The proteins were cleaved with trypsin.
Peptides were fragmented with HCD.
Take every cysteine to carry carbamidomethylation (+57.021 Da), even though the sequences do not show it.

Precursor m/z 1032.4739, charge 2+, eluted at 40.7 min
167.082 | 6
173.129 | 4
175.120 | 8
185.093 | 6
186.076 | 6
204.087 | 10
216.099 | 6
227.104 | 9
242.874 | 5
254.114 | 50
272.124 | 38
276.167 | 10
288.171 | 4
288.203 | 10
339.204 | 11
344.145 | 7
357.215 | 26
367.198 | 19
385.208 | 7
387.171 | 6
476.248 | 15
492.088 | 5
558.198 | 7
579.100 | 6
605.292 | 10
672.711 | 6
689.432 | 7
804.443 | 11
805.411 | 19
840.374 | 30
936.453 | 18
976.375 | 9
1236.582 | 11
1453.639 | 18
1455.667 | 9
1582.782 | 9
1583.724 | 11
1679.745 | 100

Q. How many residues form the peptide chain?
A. It contains 19 residues.

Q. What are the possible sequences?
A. PSSIPEGCNSVMTVEAETR (99%)

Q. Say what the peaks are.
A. 175.120 = y1, 276.167 = y2, 476.248 = y4, 605.292 = y5, 805.411 = y7, 936.453 = y8, 1236.582 = y11, 1453.639 = y13, 1679.745 = y15, 840.374 = y15(2+), 185.093 = b2, 272.124 = b3, 385.208 = b4, 167.082 = b2-18, 254.114 = b3-18, 367.198 = b4-18, 357.215 = a4, 227.104 = PE internal, 558.198 = PEGCN internal

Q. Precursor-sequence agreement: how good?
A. Theory gives m/z 1032.4723; the error is then +1.6 ppm.

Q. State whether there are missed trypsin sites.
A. Missed sites: 0.